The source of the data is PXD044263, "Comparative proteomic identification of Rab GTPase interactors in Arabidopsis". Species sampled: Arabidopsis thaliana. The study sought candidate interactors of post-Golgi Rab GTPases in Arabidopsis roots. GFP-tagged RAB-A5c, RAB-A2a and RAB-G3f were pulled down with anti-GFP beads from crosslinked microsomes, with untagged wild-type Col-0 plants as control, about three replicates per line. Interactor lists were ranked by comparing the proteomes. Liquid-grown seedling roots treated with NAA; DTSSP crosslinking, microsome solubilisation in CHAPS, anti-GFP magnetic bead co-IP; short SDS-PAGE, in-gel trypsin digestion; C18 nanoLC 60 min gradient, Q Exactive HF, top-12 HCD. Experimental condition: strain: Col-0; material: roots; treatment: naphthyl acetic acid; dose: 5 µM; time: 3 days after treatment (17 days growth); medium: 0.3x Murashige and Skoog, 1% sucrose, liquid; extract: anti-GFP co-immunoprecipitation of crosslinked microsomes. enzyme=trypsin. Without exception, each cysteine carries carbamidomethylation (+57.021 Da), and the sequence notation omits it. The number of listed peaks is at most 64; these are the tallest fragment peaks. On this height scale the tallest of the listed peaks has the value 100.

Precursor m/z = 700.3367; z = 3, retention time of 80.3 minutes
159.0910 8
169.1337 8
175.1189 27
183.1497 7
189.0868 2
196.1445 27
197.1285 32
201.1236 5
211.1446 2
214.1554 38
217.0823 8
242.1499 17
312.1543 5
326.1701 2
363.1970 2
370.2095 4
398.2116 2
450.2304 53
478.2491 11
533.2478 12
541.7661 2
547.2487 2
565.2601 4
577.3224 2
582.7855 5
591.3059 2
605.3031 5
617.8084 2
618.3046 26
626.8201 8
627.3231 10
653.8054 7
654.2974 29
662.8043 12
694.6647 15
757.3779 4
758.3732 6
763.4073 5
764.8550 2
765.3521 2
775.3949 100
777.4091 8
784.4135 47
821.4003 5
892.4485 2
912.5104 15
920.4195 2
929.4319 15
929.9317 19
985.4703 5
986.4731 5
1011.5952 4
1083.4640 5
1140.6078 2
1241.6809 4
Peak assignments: y1 +R at 175.1189; y3 +TS at 363.1970; y4 +S at 450.2304; y5 +D at 565.2601; y7 +PL at 775.3949; y14^2+ at 764.8550; y15^2+ +L at 821.4003; y17^2+ +SE at 929.4319; b2 +QI at 242.1499; y5-H2O at 547.2487; y7-H2O at 757.3779; y7-NH3 at 758.3732; y17-H2O^2+ at 920.4195; b3-NH3 at 312.1543; a2 at 214.1554; parent-NH3^3+ at 694.6647; internal PL-CO at 183.1497; internal ST at 189.0868; internal IS at 201.1236; internal PL at 211.1446; internal SE at 217.0823; internal PLD at 326.1701; y14^2+ isotope at 765.3521; y17^2+ isotope at 929.9317
Proposed sequence: QISELGIYPAVDPLDSTSR with a calcium ion in place of two protons (+37.947 Da); the site is not settled
Assignment confidence: 40%
Neutral mass: 2097.988 Da